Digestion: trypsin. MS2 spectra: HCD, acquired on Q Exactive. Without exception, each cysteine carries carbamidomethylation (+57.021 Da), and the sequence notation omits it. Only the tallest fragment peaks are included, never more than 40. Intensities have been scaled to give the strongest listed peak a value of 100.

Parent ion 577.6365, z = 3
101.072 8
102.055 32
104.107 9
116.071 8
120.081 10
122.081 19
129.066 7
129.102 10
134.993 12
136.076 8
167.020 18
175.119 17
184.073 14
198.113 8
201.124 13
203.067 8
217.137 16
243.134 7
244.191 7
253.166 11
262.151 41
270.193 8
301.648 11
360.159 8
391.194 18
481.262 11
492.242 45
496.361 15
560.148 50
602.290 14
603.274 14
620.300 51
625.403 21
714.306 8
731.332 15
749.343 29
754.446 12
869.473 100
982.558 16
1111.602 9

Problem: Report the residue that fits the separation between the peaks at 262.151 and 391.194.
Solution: The gap comes to 129.043. The residue that fits is glutamate (E), residue mass 129.043.

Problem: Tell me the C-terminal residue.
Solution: Arginine (R).

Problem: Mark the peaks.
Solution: 175.119 y1 +R, 262.151 y2 +S, 391.194 y3 +E, 492.242 y4 +T, 620.300 y5 +Q, 749.343 y6 +E, 270.193 b2 +IR, 496.361 b4 +LL, 625.403 b5 +E, 754.446 b6 +E, 869.473 b7 +D, 982.558 b8 +L, 1111.602 b9 +E, 602.290 y5-H2O, 603.274 y5-NH3, 301.648 y5-H2O²⁺, 731.332 y6-H2O, 253.166 b2-NH3, 243.134 int LE, 101.072 Q immonium, 102.055 E immonium

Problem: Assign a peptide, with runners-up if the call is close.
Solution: IRLLEEDLEQTESR
Match probability: 99%